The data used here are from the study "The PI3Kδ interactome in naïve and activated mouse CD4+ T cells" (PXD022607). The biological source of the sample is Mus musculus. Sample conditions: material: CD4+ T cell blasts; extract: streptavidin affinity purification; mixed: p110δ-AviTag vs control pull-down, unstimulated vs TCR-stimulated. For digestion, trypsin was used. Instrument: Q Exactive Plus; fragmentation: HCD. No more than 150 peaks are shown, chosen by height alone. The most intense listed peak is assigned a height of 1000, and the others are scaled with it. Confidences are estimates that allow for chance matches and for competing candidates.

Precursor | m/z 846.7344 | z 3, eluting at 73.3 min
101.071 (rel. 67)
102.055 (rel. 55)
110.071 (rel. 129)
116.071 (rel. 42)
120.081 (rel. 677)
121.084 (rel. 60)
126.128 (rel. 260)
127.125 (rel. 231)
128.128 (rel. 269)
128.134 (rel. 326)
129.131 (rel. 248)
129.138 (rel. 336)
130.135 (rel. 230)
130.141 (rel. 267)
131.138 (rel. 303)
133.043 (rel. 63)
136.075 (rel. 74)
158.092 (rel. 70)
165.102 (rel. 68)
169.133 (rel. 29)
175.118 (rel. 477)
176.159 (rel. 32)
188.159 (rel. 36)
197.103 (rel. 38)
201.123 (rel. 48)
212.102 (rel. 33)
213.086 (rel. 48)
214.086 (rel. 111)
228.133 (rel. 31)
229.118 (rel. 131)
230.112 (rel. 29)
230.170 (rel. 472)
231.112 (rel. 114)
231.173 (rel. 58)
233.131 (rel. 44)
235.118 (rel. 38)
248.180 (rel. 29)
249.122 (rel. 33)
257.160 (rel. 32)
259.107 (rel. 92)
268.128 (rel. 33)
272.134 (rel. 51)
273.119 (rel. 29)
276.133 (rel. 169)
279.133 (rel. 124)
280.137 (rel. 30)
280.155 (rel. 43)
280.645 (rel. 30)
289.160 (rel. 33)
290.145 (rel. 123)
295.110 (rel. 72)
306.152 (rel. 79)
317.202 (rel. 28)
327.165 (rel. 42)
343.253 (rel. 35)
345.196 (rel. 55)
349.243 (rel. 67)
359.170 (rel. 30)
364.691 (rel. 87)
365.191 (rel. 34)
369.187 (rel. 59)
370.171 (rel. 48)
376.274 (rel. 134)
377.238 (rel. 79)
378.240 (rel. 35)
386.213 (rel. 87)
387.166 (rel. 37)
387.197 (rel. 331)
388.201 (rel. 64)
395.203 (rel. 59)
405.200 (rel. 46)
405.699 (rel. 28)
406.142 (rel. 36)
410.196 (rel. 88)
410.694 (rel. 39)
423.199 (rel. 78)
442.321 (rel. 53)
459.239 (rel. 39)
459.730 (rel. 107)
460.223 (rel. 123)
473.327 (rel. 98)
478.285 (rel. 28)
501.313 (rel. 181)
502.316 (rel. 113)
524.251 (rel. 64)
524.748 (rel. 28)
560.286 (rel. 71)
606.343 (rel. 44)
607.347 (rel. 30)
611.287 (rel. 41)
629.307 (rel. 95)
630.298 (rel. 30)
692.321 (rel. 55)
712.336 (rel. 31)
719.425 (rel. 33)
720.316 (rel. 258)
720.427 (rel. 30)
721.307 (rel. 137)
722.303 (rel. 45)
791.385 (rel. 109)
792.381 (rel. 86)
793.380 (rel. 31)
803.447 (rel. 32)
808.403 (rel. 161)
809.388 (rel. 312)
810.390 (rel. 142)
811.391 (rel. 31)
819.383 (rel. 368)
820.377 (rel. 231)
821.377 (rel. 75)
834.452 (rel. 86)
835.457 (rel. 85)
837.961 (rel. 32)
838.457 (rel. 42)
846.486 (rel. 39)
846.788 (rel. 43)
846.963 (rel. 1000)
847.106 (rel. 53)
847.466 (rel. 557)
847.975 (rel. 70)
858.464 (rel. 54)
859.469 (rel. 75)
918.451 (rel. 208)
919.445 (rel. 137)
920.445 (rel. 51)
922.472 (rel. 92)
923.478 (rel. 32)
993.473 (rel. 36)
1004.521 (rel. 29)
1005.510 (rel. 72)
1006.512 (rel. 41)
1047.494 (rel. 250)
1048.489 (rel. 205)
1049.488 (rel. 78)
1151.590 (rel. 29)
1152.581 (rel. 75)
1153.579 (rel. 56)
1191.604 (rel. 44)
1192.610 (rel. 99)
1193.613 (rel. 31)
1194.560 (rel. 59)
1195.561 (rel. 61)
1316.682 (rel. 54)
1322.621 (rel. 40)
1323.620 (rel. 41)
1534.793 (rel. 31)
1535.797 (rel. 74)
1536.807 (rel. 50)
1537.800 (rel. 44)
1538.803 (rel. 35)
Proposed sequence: [TMT6plex]-DNTC[Carbamidomethyl]VVEFQFM[Oxidation]LPTSHPN[Deamidated]R (confidence 0.98)
PTMs: a TMT 6/10/11-plex tag on the N-terminus, carbamidomethylation on C4, oxidation on M11 and deamidation on N18
Formula: C107[13C]4H169N28[15N]O35S2
Error: -2.7 ppm
Backbone bonds with an ion: 17 of 18
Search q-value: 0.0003
Protein match: Acetyl-CoA carboxylase 1 (Acaca, Q5SWU9)
Residues: 1172-1190
Order not shown by the fragments: F10-M11
Peak annotations: [(175.118, "y1+"), (290.145, "y2+"), (387.197, "y3+"), (524.251, "y4+"), (611.287, "y5+"), (712.336, "y6+"), (809.388, "y7+"), (405.200, "y7++"), (922.472, "y8+"), (345.196, "b1+"), (459.239, "b2+"), (560.286, "b3+"), (720.316, "b4+"), (819.383, "b5+"), (918.451, "b6+"), (1047.494, "b7+"), (1194.560, "b8+"), (1322.621, "b9+"), (158.092, "y1-NH3+"), (272.134, "y2-H2O+"), (273.119, "y2-NH3+"), (369.187, "y3-H2O+"), (370.171, "y3-NH3+"), (1005.510, "y9-CH4SO+"), (1152.581, "y10-CH4SO+"), (317.202, "a1+"), (692.321, "a4+"), (791.385, "a5+"), (201.123, "int(VE-CO)"), (213.086, "int(PN[Deamidated])"), (229.118, "int(VE)"), (235.118, "int(HP)"), (276.133, "int(FQ)"), (295.110, "int(FM[Oxidation])"), (423.199, "int(FQF)"), (460.223, "int(TC[Carbamidomethyl]VV)"), (101.071, "imm(Q)"), (102.055, "imm(E)"), (110.071, "imm(H)"), (120.081, "imm(F)"), (133.043, "imm(C(cam))"), (230.170, "whole tag"), (126.128, "reporter"), (127.125, "reporter"), (128.128, "reporter"), (128.134, "reporter"), (129.131, "reporter"), (129.138, "reporter"), (130.135, "reporter"), (130.141, "reporter"), (131.138, "reporter"), (121.084, "imm(F) isotope"), (231.173, "whole tag isotope"), (388.201, "y3+ isotope"), (405.699, "y7++ isotope"), (810.390, "y7+ isotope"), (811.391, "y7+ 2nd isotope"), (923.478, "y8+ isotope"), (1006.512, "y9-CH4SO+ isotope"), (1048.489, "b7+ isotope"), (1049.488, "b7+ 2nd isotope"), (1153.579, "y10-CH4SO+ isotope"), (1195.561, "b8+ isotope"), (1323.620, "b9+ isotope")]